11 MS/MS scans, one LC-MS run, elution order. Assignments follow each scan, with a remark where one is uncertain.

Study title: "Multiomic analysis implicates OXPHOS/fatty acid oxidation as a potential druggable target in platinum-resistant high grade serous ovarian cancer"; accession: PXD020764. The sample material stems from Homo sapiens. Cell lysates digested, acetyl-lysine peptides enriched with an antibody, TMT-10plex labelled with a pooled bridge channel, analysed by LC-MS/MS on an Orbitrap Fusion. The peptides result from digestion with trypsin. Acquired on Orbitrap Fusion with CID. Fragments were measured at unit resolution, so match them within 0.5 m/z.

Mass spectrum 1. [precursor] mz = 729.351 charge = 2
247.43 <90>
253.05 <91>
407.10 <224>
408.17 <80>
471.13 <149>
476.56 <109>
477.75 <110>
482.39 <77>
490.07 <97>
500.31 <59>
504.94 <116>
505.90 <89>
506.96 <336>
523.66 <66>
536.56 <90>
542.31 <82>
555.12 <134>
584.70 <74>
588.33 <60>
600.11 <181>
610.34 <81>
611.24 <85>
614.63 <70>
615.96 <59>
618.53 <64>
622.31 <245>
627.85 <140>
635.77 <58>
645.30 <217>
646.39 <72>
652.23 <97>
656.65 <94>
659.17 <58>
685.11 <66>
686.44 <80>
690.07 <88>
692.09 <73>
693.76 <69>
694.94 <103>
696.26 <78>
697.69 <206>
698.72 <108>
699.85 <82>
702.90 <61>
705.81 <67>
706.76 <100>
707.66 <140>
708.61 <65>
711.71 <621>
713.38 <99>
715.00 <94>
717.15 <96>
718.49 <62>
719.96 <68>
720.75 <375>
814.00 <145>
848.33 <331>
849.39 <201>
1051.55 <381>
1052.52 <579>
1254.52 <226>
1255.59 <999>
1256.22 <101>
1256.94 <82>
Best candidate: no reliable match

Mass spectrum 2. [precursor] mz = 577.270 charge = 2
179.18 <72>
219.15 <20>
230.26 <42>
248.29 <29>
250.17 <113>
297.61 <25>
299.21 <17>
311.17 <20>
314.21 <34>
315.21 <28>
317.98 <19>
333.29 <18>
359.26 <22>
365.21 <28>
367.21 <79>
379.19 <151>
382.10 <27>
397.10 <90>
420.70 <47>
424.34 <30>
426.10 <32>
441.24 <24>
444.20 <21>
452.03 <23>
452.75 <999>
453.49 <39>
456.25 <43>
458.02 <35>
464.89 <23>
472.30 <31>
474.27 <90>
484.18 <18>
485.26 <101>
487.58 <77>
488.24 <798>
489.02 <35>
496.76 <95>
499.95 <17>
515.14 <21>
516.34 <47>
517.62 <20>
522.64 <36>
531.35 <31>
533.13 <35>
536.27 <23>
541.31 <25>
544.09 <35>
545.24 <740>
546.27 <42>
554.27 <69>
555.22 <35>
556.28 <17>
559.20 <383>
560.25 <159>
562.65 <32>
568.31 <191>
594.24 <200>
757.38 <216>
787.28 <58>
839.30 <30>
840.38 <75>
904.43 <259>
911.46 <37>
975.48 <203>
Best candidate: no peptide assigned

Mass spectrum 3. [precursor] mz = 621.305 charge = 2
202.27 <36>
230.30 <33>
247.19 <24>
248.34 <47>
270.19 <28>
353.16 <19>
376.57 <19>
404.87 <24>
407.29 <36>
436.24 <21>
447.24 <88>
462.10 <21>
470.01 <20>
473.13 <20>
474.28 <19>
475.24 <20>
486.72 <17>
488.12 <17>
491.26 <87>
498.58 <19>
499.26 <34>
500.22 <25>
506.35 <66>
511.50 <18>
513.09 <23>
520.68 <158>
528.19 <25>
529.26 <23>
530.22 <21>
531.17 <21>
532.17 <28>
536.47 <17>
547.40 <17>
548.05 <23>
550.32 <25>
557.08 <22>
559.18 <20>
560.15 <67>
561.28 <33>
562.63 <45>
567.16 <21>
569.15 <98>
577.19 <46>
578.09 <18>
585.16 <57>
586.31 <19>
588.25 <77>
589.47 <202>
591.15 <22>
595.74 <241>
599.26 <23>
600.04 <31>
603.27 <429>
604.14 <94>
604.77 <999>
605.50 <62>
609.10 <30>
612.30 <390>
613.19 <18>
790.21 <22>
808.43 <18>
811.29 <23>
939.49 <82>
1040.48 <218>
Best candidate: none found

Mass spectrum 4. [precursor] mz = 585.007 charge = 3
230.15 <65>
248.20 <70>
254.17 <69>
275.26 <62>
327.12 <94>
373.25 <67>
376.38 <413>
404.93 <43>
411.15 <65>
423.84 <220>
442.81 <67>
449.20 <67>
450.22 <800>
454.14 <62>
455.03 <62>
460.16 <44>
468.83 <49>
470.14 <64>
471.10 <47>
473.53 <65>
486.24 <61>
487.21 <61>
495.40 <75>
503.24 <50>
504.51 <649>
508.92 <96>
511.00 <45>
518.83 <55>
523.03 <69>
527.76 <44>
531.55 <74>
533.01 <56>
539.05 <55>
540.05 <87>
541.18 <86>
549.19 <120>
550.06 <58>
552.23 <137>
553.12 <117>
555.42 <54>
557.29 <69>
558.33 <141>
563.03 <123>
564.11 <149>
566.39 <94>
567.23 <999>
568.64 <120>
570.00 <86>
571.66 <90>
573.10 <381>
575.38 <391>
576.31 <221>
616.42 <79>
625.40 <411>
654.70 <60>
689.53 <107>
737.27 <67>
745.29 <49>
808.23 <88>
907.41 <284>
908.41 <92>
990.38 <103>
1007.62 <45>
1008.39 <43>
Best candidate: no peptide assigned

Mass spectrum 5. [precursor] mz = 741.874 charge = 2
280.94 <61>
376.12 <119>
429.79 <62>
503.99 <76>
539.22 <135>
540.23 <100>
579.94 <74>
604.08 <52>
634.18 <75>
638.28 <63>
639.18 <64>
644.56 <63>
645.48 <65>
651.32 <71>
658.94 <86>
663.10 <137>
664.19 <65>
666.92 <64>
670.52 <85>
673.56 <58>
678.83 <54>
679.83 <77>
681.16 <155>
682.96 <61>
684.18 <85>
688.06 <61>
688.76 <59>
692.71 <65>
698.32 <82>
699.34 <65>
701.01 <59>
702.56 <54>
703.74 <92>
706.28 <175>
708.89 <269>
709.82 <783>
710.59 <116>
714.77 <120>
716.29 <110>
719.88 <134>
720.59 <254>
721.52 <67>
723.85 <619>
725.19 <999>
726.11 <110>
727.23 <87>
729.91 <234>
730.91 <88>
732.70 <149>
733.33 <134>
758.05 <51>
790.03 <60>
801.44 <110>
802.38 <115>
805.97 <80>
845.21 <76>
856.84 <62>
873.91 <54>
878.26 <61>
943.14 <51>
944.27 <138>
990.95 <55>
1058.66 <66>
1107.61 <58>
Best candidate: none found

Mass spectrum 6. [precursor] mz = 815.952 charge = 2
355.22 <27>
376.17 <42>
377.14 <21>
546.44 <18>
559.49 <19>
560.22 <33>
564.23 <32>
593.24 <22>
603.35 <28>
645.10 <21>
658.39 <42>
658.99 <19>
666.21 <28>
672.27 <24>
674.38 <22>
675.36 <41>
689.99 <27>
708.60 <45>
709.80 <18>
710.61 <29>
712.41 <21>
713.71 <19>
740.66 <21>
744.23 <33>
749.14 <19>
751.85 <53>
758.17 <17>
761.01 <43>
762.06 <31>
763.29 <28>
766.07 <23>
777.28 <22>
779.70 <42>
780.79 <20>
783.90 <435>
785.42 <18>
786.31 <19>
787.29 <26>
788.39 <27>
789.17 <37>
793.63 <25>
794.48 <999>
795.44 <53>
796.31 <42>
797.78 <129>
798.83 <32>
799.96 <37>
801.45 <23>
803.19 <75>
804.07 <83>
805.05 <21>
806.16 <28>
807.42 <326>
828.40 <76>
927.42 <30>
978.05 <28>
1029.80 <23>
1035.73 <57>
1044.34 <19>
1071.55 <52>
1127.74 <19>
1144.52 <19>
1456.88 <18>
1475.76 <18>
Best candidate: [TMT6plex]-TNDQDGLISGILR [speculative]
Peaks accounted for: y6 658.39, y8 828.40, y10 1071.55, b3 560.22, b5 803.19, b5-NH3 786.31

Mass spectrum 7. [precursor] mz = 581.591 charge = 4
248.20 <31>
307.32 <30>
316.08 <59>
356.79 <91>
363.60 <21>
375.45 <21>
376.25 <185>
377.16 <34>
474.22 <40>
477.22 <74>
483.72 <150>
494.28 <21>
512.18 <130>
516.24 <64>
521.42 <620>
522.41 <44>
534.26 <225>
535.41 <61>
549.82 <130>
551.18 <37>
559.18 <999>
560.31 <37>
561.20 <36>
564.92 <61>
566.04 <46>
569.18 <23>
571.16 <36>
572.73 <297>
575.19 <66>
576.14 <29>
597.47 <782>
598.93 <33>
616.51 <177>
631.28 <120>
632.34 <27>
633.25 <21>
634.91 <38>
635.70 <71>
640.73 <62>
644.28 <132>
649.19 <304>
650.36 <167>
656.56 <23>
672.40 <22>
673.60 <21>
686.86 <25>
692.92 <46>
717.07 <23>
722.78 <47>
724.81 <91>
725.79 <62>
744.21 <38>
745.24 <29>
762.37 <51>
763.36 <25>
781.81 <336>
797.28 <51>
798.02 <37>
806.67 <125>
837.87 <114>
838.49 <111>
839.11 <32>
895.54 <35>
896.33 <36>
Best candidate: no peptide assigned

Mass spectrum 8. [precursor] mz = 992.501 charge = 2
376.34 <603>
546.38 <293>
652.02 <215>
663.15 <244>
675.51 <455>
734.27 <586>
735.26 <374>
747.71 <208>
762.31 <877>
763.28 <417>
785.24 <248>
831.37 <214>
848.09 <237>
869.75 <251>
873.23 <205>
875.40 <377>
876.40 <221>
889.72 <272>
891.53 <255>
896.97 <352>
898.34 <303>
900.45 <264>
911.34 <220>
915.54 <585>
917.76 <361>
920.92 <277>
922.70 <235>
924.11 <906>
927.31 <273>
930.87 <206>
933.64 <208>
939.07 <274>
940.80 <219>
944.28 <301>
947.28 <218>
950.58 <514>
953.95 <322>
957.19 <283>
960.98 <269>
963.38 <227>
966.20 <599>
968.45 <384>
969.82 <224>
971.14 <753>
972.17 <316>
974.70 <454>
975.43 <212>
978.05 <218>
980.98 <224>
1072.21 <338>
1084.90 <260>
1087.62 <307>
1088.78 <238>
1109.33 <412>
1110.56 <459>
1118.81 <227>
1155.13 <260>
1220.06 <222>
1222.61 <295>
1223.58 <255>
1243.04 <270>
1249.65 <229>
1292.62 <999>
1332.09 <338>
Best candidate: no peptide assigned

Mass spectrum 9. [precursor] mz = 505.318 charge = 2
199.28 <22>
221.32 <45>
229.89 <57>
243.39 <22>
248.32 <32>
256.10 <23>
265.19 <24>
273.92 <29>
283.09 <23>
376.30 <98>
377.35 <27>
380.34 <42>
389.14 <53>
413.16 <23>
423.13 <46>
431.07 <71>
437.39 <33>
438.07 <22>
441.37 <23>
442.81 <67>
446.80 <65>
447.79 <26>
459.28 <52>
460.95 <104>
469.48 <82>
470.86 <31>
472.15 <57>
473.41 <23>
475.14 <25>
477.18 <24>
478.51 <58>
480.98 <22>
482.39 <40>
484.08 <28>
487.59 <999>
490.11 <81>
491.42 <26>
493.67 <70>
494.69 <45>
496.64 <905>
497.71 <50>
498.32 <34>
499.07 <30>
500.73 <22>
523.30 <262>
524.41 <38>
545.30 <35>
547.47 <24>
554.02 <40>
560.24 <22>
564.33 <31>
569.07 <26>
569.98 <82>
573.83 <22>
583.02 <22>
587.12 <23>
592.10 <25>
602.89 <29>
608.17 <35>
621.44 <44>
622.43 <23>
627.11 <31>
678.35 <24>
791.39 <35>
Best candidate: no confident match

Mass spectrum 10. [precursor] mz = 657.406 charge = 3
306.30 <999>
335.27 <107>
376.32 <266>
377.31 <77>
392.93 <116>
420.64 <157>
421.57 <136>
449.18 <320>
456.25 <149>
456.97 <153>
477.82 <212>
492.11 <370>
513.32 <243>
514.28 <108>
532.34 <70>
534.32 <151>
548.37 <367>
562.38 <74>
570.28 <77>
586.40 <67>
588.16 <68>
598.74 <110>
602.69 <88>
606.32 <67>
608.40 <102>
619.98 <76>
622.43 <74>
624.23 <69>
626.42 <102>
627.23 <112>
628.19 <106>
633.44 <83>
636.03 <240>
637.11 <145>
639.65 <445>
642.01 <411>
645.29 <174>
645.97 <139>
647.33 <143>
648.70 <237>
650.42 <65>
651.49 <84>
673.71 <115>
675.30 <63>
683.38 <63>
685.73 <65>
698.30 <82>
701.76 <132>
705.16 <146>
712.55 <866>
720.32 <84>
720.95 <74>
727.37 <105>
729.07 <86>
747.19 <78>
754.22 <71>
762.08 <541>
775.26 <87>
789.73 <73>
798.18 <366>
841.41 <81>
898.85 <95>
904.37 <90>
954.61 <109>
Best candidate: [TMT6plex]-SRPIASILEEVK[Acetyl]K[TMT6plex] [fair]
Peaks accounted for: y1 376.32, y3 645.29, b3 570.28, b4 683.38, b6 841.41, b7 954.61, b7²⁺ 477.82, b8²⁺ 534.32, b9²⁺ 598.74, b12²⁺ 798.18, b2-NH3 456.25, p-H2O³⁺ 651.49, y1 isotope 377.31

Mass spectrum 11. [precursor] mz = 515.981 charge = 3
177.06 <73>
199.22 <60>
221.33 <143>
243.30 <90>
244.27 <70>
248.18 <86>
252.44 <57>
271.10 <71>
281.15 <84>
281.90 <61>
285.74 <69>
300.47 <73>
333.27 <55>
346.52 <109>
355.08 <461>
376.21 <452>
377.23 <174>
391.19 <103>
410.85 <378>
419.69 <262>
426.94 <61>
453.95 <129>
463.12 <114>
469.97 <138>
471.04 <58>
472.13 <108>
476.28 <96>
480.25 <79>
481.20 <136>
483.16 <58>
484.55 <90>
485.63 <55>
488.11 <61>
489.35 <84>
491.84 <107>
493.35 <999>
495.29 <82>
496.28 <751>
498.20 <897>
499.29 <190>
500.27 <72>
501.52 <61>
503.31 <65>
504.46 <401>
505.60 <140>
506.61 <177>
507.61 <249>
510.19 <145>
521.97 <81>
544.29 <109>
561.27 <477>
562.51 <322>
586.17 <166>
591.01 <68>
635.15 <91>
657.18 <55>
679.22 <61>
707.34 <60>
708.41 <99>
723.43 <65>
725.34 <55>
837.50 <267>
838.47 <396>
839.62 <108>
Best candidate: unidentified